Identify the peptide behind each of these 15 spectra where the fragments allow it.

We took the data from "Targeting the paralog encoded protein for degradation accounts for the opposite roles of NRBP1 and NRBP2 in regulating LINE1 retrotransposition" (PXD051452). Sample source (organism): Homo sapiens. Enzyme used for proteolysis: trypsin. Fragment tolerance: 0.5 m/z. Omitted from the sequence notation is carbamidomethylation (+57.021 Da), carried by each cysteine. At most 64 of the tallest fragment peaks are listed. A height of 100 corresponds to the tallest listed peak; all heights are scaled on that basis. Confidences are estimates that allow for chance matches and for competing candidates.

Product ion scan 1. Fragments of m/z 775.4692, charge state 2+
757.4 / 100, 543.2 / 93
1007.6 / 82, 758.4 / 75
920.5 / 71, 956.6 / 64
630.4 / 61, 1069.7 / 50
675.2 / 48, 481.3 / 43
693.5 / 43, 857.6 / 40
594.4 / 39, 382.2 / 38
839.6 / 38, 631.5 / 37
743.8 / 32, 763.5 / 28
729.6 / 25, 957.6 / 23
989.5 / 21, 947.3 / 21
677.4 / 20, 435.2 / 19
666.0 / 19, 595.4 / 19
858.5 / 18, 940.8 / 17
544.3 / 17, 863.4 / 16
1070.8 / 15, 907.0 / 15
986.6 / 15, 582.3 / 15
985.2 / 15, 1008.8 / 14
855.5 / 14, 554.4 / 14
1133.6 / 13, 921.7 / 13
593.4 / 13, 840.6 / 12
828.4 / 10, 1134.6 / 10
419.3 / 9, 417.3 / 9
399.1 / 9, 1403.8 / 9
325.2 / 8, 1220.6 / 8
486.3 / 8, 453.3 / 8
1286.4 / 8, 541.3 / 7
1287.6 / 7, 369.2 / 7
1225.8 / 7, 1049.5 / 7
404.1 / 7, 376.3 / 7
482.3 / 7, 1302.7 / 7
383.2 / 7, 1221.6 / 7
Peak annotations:
mz,ion
543.2,y5
630.4,y6 +S
729.6,y7 +V
857.6,y8 +Q
956.6,y9 +V
1069.7,y10 +L
1225.8,y12 +GV
677.4,y13^2 +Q
325.2,b3 +[Delta:H(2)C(2)]-LGQ
382.2,b4 +G
481.3,b5 +V
594.4,b6 +L
693.5,b7 +V
920.5,b9 +QV
1007.6,b10 +S
1403.8,b14
989.5,b10-H2O
453.3,a5
383.2,b4 isotope
482.3,b5 isotope
544.3,y5 isotope
595.4,b6 isotope
858.5,y8 isotope
921.7,b9 isotope
957.6,y9 isotope
1070.8,y10 isotope
Top hit: [Delta:H(2)C(2)]-LGQGVLVQVSPSLVK
Confidence in the match: 0.90
Could also be: -

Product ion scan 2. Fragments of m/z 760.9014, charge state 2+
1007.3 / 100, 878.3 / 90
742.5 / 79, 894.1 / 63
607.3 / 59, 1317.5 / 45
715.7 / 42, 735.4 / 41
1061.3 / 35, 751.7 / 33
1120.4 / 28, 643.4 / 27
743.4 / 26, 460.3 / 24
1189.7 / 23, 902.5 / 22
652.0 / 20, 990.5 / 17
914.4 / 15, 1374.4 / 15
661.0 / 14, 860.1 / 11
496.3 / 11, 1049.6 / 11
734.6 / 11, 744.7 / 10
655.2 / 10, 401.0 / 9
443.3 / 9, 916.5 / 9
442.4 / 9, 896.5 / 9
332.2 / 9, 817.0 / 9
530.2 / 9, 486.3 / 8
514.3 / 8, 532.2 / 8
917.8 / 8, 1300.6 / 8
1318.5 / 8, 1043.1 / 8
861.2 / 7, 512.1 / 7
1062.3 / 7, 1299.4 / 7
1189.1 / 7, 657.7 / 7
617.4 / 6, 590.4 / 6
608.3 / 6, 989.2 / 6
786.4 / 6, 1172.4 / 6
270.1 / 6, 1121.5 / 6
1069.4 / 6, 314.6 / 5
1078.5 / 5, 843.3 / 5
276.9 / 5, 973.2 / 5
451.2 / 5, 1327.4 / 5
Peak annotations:
mz,ion
332.2,y3 +QGK
460.3,y4 +Q
607.3,y5 +F
735.4,y6 +Q
878.3,y7 +E[Methyl]
1007.3,y8 +E
1120.4,y9 +L
617.4,y10^2 +L
661.0,y11^2 +S
401.0,b4
514.3,b5 +L
643.4,b6 +E
786.4,b7 +E[Methyl]
914.4,b8 +Q
1061.3,b9 +F
1189.7,b10 +Q
1317.5,b11 +Q
1374.4,b12 +G
590.4,y5-NH3
989.2,y8-H2O
270.1,b3-H2O
496.3,b5-H2O
1172.4,b10-NH3
1299.4,b11-H2O
1300.6,b11-NH3
486.3,a5
751.7,precursor-H2O^2
608.3,y5 isotope
1062.3,b9 isotope
1121.5,y9 isotope
1318.5,b11 isotope
Top hit: ISSLLEE[Methyl]QFQQGK
Confidence in the match: 0.90
Could also be: -

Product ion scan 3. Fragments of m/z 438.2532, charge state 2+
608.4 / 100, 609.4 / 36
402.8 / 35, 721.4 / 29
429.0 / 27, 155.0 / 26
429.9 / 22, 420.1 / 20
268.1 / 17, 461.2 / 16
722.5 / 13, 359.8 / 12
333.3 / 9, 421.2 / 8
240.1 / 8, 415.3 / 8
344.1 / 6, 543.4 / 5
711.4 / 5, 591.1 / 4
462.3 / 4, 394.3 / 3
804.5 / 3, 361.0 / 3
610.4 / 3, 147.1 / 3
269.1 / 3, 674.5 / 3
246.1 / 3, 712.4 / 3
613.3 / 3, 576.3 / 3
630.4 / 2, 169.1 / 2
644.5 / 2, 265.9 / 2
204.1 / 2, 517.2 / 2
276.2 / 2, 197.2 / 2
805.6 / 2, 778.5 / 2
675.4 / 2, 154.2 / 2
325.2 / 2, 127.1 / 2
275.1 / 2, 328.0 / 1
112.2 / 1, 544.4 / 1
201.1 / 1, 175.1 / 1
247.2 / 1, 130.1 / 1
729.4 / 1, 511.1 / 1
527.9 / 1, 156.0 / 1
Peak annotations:
mz,ion
147.1,y1 +K
246.1,y2 +V
333.3,y3 +S
461.2,y4 +Q
608.4,y5 +F
721.4,y6 +I
155.0,b2 +[Delta:H(2)C(2)]-AG
268.1,b3 +I
415.3,b4 +F
543.4,b5 +Q
630.4,b6 +S
613.3,b6-NH3
711.4,b7-H2O
240.1,a3
462.3,y4 isotope
544.4,b5 isotope
609.4,y5 isotope
722.5,y6 isotope
Top hit: [Delta:H(2)C(2)]-AGIFQSVK
Confidence in the match: 0.80
Could also be: -

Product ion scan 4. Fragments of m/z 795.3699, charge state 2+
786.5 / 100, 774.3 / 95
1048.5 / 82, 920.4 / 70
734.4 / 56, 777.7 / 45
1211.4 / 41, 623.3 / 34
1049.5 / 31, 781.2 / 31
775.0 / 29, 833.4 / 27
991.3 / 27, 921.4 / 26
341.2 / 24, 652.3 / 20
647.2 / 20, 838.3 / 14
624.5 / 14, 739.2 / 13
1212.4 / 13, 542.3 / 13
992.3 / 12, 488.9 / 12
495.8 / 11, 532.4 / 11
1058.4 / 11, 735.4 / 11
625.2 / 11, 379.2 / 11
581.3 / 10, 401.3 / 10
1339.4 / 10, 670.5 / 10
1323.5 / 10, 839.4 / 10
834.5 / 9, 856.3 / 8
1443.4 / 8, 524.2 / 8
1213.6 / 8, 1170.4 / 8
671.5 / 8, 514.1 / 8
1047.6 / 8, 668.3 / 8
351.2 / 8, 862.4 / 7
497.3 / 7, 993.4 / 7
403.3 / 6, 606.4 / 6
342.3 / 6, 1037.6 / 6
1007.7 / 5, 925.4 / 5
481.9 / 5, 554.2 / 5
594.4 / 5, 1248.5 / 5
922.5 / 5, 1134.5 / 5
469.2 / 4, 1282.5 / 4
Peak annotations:
mz,ion
403.3,y3 +E[Methyl]LK
532.4,y4 +E
647.2,y5 +D
734.4,y6 +S
833.4,y7 +V
920.4,y8 +S
991.3,y9 +A
1048.5,y10 +G
1211.4,y11 +Y
606.4,y11^2
1282.5,y12 +A
1339.4,y13 +G
670.5,y13^2
379.2,b4
542.3,b5 +Y
856.3,b9
1058.4,b11 +SD
1443.4,b14 +EE[Methyl]L
524.2,b5-H2O
581.3,b6-H2O
652.3,b7-H2O
739.2,b8-H2O
838.3,b9-H2O
925.4,b10-H2O
351.2,a4
786.5,precursor-H2O^2
735.4,y6 isotope
834.5,y7 isotope
839.4,b9-H2O isotope
921.4,y8 isotope
992.3,y9 isotope
1049.5,y10 isotope
1212.4,y11 isotope
Top hit: YSGAYGASVSDEE[Methyl]LK
Confidence in the match: 0.80
Could also be: YSGAYGASVSDE[Methyl]ELK [0.10]
Same sequence; the site is what is uncertain.

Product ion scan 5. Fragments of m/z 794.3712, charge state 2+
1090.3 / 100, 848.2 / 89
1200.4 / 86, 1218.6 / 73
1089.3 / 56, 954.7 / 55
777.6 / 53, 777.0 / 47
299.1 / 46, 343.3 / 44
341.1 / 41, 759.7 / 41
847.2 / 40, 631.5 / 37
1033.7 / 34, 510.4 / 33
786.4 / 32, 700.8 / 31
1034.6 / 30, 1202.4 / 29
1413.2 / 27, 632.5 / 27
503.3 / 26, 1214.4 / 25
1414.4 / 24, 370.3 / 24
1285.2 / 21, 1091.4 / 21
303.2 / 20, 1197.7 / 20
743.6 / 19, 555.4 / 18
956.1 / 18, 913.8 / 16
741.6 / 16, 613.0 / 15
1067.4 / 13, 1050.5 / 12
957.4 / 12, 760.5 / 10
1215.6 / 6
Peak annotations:
mz,ion
303.2,y2 +QR
503.3,y4 +EA
631.5,y5 +Q
847.2,y7 +SQ[Deamidated]
1033.7,y9 +GE
1090.3,y10 +G
1218.6,y11 +Q
299.1,b3 +AVQ
370.3,b4 +A
555.4,b6 +QG
957.4,b10
1214.4,b12 +QE
1067.4,b11-H2O
1091.4,y10 isotope
1215.6,b12 isotope
Top hit: AVQAQGGESQ[Deamidated]QEAQR
Confidence in the match: 0.85
Could also be: AVQAQGGESQQ[Deamidated]EAQR [0.15]
Same sequence; the site is what is uncertain.

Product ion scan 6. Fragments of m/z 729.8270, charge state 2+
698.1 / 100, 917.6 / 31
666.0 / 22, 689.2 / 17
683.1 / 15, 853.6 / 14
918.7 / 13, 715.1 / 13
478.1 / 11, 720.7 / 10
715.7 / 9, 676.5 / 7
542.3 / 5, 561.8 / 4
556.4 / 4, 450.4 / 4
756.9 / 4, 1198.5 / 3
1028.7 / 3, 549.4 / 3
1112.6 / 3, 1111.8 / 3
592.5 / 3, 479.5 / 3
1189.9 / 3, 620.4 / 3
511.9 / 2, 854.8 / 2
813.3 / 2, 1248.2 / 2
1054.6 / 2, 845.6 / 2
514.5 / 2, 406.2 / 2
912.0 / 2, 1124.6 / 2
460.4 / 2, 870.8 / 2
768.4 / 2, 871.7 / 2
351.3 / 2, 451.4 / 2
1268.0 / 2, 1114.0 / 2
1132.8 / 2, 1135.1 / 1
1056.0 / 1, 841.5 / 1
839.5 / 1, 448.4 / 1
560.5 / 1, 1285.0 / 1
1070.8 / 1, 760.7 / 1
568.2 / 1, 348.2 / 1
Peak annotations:
mz,ion
549.4,y4
620.4,y5 +A
917.6,y8 +PEA
1111.8,y10 +GH
556.4,y10^2
1198.5,y11 +S
542.3,b5
450.4,y8-H2O^2
720.7,precursor-H2O^2
918.7,y8 isotope
Top hit: [Acetyl]-SMSGHPEAAQM[Oxidation]VR
Confidence in the match: 0.85
Could also be: -

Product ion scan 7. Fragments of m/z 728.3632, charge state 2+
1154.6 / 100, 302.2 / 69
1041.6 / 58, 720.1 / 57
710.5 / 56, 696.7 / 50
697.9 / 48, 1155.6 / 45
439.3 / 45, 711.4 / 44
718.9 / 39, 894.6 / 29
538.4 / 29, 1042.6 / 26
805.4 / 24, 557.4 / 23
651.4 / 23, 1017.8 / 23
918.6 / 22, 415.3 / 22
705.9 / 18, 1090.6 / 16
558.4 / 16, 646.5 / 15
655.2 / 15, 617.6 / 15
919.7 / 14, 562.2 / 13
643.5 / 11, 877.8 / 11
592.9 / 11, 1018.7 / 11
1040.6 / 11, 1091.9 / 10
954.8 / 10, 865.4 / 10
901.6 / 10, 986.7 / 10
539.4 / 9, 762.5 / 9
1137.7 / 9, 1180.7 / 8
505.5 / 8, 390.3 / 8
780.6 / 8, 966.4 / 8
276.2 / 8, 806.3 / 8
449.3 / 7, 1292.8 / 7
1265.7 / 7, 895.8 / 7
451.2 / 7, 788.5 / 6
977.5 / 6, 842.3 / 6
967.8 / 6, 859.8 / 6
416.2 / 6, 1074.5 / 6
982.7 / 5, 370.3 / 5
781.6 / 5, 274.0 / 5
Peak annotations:
mz,ion
276.2,y2 +EK
439.3,y3 +Y
538.4,y4 +V
651.4,y5 +I
780.6,y6 +E
894.6,y7 +N
1041.6,y8 +M[Oxidation]
1154.6,y9 +I
302.2,b2 +[Delta:H(2)C(2)]-FQ
415.3,b3 +I
562.2,b4 +M[Oxidation]
805.4,b6 +NE
918.6,b7 +I
1180.7,b9 +VY
762.5,y6-H2O
1137.7,y9-NH3
1265.7,y10-NH3
788.5,b6-NH3
1292.8,b10-NH3
718.9,precursor-H2O^2
416.2,b3 isotope
539.4,y4 isotope
781.6,y6 isotope
806.3,b6 isotope
895.8,y7 isotope
919.7,b7 isotope
1042.6,y8 isotope
1155.6,y9 isotope
Top hit: [Delta:H(2)C(2)]-FQIM[Oxidation]NEIVYEK
Confidence in the match: 0.85
Could also be: -

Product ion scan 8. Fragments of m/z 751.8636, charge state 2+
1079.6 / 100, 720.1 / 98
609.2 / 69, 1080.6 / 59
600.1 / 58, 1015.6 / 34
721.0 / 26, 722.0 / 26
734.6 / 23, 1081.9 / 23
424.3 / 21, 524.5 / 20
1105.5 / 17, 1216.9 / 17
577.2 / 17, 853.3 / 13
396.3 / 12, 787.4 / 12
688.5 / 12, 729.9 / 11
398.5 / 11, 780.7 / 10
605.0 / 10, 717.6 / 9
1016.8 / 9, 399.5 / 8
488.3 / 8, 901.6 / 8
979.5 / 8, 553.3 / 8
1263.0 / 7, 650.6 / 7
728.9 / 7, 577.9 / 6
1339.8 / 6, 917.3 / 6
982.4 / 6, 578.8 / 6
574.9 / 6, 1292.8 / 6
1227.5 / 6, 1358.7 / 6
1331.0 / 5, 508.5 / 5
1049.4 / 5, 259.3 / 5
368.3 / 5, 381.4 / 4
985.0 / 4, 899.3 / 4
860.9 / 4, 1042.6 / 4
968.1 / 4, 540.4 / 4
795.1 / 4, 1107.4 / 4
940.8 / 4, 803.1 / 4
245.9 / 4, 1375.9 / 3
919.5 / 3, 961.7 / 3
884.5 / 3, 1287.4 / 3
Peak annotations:
mz,ion
524.5,y4
853.3,y7 +VTE
982.4,y8 +E
1079.6,y9 +P
540.4,y9^2
1216.9,y10 +H
609.2,y10^2
424.3,b3 +[Delta:H(2)C(2)]-FLH
650.6,b5 +PE
979.5,b8 +VTE
1227.5,b10 +TM[Oxidation]
600.1,y10-H2O^2
961.7,b8-H2O
396.3,a3
Top hit: [Delta:H(2)C(2)]-FLHPEVTETM[Oxidation]EK
Confidence in the match: 0.85
Could also be: -

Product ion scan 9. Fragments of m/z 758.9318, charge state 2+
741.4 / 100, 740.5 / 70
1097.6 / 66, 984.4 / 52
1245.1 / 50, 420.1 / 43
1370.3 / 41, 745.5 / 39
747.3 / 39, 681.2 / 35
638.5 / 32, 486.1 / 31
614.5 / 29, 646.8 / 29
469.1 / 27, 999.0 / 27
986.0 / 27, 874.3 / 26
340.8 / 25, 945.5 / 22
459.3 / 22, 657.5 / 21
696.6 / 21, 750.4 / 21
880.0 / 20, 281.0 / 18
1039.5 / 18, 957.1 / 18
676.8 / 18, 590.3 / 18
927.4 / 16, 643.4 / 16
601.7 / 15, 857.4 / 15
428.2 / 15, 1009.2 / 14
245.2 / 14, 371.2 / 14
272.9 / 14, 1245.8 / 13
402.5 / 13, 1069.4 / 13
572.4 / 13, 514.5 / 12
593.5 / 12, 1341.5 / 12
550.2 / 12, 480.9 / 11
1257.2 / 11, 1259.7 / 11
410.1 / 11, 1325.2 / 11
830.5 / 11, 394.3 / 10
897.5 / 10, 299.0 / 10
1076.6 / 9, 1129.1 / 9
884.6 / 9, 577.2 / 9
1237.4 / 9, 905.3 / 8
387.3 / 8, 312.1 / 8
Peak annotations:
mz,ion
459.3,y4
572.4,y5 +L
643.4,y6 +A
984.4,y9 +NNI
1097.6,y10 +I
272.9,b2 +[Delta:H(2)C(2)]-M[Oxidation]V
420.1,b3 +F
874.3,b7
945.5,b8 +A
371.2,y3-NH3
927.4,b8-H2O
245.2,a2
Top hit: [Delta:H(2)C(2)]-M[Oxidation]VFINNIALAQIK
Confidence in the match: 0.85
Could also be: -

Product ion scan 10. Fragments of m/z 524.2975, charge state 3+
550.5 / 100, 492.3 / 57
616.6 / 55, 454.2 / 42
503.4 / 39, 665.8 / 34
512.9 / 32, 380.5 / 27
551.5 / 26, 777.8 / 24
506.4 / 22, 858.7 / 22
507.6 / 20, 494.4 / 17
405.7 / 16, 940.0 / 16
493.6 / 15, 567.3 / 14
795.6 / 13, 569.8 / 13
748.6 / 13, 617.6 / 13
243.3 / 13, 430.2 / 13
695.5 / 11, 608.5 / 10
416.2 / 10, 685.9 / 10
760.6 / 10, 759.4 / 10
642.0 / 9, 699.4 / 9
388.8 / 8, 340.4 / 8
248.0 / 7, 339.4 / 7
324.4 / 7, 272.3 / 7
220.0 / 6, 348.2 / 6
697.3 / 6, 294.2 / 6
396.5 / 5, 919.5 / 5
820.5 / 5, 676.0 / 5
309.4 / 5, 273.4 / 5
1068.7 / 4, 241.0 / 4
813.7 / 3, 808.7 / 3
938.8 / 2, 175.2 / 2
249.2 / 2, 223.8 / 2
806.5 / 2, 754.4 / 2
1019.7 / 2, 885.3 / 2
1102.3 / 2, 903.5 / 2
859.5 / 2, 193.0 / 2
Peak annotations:
mz,ion
175.2,y1 +R
416.2,y3 +QL
503.4,y4 +S
616.6,y5 +L
759.4,y6 +E[Methyl]
380.5,y6^2
858.7,y7 +V
430.2,y7^2
550.5,y9^2 +LK
665.8,y11^2 +DD
1068.7,b9
339.4,b3-H2O
340.4,b3-NH3
695.5,b6-H2O
617.6,y5 isotope
859.5,y7 isotope
Top hit: QLDDLKVE[Methyl]LSQLR
Confidence in the match: 0.90
Could also be: -

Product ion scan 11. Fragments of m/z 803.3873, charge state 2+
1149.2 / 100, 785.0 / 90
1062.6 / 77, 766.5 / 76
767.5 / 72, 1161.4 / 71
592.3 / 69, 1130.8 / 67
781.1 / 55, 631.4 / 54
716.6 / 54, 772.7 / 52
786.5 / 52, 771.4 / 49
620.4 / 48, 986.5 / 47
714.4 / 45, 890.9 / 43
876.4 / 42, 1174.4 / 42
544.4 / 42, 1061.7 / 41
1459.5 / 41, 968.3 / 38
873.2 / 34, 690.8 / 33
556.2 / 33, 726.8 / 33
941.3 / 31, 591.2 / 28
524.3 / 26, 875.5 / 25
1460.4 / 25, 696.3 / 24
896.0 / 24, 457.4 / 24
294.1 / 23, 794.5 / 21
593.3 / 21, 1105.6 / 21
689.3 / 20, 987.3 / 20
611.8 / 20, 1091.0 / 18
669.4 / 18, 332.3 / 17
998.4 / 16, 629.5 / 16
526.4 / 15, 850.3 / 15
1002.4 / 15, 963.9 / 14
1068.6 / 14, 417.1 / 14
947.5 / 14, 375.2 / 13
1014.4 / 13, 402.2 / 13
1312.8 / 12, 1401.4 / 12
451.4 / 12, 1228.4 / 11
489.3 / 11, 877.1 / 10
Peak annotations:
mz,ion
294.1,y2 +FK
457.4,y3 +Y
620.4,y4 +Y
947.5,y7 +E[Methyl]AI
1062.6,y8 +D
1161.4,y9 +V
332.3,b3 +DTD
544.4,b5 +IV
873.2,b8 +DE[Methyl]A
986.5,b9 +I
1312.8,b11 +YY
1459.5,b12 +F
526.4,b5-H2O
417.1,a4
794.5,precursor-H2O^2
987.3,b9 isotope
1460.4,b12 isotope
Top hit: DTDIVDE[Methyl]AIYYFK
Confidence in the match: 0.85
Could also be: -

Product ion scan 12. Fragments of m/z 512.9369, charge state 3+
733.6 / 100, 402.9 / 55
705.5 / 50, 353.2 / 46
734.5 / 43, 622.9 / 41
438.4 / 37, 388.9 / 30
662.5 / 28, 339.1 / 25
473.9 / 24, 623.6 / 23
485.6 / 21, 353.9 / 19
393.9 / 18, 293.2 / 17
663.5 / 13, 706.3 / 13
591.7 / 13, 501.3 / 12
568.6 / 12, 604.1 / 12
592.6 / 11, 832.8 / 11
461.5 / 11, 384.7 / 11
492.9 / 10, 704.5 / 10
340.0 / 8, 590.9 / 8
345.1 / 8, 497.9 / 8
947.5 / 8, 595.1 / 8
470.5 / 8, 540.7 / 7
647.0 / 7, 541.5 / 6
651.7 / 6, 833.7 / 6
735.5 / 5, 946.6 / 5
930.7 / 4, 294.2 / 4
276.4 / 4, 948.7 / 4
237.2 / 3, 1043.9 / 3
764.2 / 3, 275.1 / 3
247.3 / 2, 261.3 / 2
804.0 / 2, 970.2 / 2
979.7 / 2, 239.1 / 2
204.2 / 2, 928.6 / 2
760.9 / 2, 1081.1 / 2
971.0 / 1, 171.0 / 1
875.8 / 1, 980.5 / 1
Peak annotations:
mz,ion
591.7,y5
662.5,y6 +A
733.6,y7 +A
832.8,y8 +V
485.6,y9^2 +H
622.9,y11^2 +FQ
461.5,y12^3 +H
293.2,b2 +[Delta:H(2)C(2)]-EH
705.5,b5 +FQH
353.2,b5^2
402.9,b6^2 +V
438.4,b7^2 +A
946.6,b8 +A
473.9,b8^2
604.1,b10^2 +PY
393.9,b6-H2O^2
595.1,b10-H2O^2
663.5,y6 isotope
706.3,b5 isotope
734.5,y7 isotope
833.7,y8 isotope
Top hit: [Delta:H(2)C(2)]-EHFQHVAAPYIAK
Confidence in the match: 0.80
Could also be: -

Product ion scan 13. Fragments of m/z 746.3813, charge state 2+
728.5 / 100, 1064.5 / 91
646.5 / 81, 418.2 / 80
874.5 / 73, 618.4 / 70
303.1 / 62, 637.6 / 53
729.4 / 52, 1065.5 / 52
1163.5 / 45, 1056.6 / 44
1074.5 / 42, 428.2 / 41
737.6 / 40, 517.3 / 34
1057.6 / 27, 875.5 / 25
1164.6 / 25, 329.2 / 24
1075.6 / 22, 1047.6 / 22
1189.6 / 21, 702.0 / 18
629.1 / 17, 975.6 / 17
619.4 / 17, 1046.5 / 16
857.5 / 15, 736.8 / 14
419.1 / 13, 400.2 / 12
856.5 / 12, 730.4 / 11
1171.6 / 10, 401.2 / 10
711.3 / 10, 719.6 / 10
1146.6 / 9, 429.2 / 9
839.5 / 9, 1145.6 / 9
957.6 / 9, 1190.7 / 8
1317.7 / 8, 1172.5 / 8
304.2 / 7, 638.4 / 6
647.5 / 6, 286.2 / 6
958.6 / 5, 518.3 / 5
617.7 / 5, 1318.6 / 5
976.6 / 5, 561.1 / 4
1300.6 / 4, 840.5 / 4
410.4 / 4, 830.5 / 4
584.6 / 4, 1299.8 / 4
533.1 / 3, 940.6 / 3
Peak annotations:
mz,ion
303.1,y2 +QR
418.2,y3 +D
517.3,y4 +V
874.5,y7 +QQT
1064.5,y8 +W[Trp->Kynurenin]
1163.5,y9 +V
646.5,y10^2 +Q
329.2,b3 +SLQ
428.2,b4 +V
975.6,b8
1074.5,b9 +V
1189.6,b10 +D
1317.7,b11 +Q
286.2,y2-NH3
1047.6,y8-NH3
1145.6,y9-H2O
1146.6,y9-NH3
410.4,b4-H2O
1056.6,b9-H2O
1171.6,b10-H2O
1299.8,b11-H2O
1300.6,b11-NH3
400.2,y3-H2O or a4
618.4,y5 or b5
856.5,b7-H2O or y7-H2O
857.5,b7-NH3 or y7-NH3
1046.5,y8-H2O or a9
737.6,precursor-H2O^2
419.1,y3 isotope
429.2,b4 isotope
518.3,y4 isotope
875.5,y7 isotope
976.6,b8 isotope
1057.6,b9-H2O isotope
1065.5,y8 isotope
1075.6,b9 isotope
1164.6,y9 isotope
1190.7,b10 isotope
1318.6,b11 isotope
Top hit: SLQVW[Trp->Kynurenin]QQTVDQR
Confidence in the match: 0.90
Could also be: -

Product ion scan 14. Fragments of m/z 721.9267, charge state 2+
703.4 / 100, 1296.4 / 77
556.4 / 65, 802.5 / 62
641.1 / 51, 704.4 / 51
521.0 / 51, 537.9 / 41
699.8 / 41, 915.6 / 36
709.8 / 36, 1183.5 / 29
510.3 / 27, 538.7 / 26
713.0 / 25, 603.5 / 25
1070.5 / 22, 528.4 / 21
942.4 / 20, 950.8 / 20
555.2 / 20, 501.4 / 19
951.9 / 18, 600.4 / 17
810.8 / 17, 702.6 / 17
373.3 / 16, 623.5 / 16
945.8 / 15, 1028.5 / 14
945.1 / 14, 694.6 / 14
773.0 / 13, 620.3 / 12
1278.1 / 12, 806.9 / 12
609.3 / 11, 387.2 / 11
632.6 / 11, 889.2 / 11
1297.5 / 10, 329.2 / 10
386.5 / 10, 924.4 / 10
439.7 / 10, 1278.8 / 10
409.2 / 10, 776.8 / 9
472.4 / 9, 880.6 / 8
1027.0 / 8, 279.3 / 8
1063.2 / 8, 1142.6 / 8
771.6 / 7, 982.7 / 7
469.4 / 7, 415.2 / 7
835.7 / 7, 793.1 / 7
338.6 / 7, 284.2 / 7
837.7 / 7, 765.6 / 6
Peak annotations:
mz,ion
373.3,y3 +LIK
501.4,y4 +Q
600.4,y5 +V
802.5,y7 +SD
915.6,y8 +L
1028.5,y9 +I
415.2,b4
528.4,b5 +I
942.4,b9
1070.5,b10 +Q
1183.5,b11 +L
510.3,b5-H2O
924.4,b9-H2O
387.2,a4
713.0,precursor-H2O^2
Top hit: GTIE[Methyl]ILSDVQLIK
Confidence in the match: 0.85
Could also be: -

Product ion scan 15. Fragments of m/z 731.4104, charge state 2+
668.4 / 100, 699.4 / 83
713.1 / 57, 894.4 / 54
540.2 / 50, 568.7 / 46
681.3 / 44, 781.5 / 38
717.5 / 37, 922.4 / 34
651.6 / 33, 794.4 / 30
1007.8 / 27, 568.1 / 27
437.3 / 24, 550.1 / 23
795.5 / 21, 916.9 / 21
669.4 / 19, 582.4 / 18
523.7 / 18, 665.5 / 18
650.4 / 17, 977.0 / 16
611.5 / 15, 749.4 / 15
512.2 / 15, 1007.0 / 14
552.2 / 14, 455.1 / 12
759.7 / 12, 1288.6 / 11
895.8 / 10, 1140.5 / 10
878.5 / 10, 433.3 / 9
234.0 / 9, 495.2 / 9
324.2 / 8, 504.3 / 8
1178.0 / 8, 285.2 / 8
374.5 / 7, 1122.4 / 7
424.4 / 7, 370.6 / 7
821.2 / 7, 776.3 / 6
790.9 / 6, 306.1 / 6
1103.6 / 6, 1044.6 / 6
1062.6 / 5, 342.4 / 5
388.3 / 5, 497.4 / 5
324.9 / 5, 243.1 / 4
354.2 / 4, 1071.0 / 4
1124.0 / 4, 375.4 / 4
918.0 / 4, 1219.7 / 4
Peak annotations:
mz,ion
540.2,y3 +W[Dioxidation]M[Oxidation]R
668.4,y4 +Q
781.5,y5 +L
894.4,y6 +L
504.3,y7^2 +L
1219.7,y9 +VL
243.1,b2 +EL
342.4,b3 +V
455.1,b4 +L
681.3,b6 +LL
794.4,b7 +L
922.4,b8 +Q
1140.5,b9 +W[Dioxidation]
650.4,y4-H2O
1103.6,y8-NH3
324.2,b3-H2O
437.3,b4-H2O
669.4,y4 isotope
Top hit: ELVLLLLQW[Dioxidation]M[Oxidation]R
Confidence in the match: 0.90
Could also be: -